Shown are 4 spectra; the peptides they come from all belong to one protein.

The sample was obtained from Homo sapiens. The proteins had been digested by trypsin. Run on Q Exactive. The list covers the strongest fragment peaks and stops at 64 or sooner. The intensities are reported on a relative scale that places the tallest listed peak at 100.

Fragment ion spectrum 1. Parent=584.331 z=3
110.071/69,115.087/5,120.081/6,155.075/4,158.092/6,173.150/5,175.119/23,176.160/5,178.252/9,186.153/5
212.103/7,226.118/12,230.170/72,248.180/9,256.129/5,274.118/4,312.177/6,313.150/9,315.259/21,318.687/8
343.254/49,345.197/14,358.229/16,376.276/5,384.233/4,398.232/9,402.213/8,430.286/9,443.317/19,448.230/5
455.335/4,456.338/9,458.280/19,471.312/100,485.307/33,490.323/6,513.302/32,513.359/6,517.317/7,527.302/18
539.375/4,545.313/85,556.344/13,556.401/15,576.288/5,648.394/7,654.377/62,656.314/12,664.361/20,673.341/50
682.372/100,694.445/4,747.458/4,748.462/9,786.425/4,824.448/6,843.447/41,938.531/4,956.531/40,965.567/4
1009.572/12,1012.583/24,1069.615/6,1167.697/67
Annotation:
175.119 y1
448.230 y3
576.288 y4
673.341 y5
786.425 y6
843.447 y7
956.531 y8
1069.615 y9
345.197 b1
458.280 b2
545.313 b3
682.372 b4
398.232 b5(2+)
965.567 b7
158.092 y1-17
656.314 y5-17
527.302 b3-18
664.361 b4-18
430.286 a2
517.317 a3
654.377 a4
226.118 internal-PQ
274.118 internal-SW
313.150 internal-PQS
110.071 H immonium
230.170 whole tag
Rank 1: (+229.16)-DLSHILGIPQSWR [secure, 99%]

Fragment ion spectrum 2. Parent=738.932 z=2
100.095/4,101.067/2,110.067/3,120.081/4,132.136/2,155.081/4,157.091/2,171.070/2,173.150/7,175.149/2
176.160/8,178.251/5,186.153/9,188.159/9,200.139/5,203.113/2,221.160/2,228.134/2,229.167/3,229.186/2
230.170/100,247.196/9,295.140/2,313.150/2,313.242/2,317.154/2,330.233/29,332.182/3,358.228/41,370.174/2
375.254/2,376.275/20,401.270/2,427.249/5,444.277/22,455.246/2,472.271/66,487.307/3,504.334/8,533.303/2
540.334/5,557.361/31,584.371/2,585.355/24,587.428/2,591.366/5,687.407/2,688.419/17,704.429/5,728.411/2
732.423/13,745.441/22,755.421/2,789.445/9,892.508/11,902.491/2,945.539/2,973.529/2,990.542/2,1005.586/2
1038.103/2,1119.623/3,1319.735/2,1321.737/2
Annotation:
376.275 y1
504.334 y2
591.366 y3
688.419 y4
745.441 y5
892.508 y6
1005.586 y7
358.228 b1
472.271 b2
585.355 b3
732.423 b4
789.445 b5
973.529 b7
487.307 y2-17
728.411 y5-17
455.246 b2-17
330.233 a1
444.277 a2
557.361 a3
704.429 a4
945.539 a7
155.081 internal-GP
200.139 internal-NI-28
228.134 internal-NI
295.140 internal-PSQ-18
313.150 internal-PSQ
370.174 internal-GPSQ
120.081 F immonium
230.170 whole tag
Rank 1: (+229.16)-QNIFGPSQK(+229.16) [secure, 99%]

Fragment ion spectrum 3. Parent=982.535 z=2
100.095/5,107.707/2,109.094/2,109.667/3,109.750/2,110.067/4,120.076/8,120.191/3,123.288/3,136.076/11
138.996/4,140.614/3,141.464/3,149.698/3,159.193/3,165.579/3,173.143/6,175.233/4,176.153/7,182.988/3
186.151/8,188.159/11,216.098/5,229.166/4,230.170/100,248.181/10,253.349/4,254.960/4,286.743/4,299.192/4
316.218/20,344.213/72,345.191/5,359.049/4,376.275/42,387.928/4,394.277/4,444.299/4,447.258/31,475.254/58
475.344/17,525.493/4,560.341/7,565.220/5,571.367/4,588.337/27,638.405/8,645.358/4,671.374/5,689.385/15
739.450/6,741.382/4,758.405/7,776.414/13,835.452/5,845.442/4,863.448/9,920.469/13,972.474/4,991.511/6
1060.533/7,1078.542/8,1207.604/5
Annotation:
376.275 y1
475.344 y2
638.405 y3
739.450 y4
344.213 b1
475.254 b2
588.337 b3
689.385 b4
776.414 b5
863.448 b6
920.469 b7
991.511 b8
1078.542 b9
671.374 b4-18
758.405 b5-18
845.442 b6-18
1060.533 b9-18
1207.604 b10-18
316.218 a1
447.258 a2
560.341 a3
835.452 a6
216.098 internal-SGA
136.076 Y immonium
230.170 whole tag
Rank 1: (+229.16)-NMLTSSGASFTYVK(+229.16) [secure, 99%]

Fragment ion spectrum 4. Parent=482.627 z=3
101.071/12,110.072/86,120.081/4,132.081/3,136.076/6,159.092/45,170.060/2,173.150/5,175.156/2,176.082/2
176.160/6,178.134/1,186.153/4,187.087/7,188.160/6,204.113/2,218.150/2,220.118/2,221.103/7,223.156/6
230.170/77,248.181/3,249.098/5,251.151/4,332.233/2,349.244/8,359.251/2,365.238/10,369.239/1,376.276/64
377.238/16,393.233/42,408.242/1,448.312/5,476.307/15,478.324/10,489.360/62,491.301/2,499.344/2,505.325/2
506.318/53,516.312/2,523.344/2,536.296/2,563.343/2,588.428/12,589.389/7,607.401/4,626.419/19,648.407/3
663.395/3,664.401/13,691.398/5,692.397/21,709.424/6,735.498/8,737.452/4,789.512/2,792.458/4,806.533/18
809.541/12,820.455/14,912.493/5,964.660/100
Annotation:
376.276 y1
489.360 y2
626.419 y3
393.233 b1
506.318 b2
692.397 b3
820.455 b4
359.251 y1-17
737.452 y4-17
365.238 a1
478.324 a2
664.401 a3
792.458 a4
223.156 internal-HL-28
251.151 internal-HL
101.071 Q immonium
110.072 H immonium
136.076 Y immonium
159.092 W immonium
230.170 whole tag
Rank 1: (+229.16)-YLWQHLK(+229.16) [secure, 99%]

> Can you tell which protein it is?
E3 ubiquitin-protein ligase RNF213 (RNF213, Q63HN8).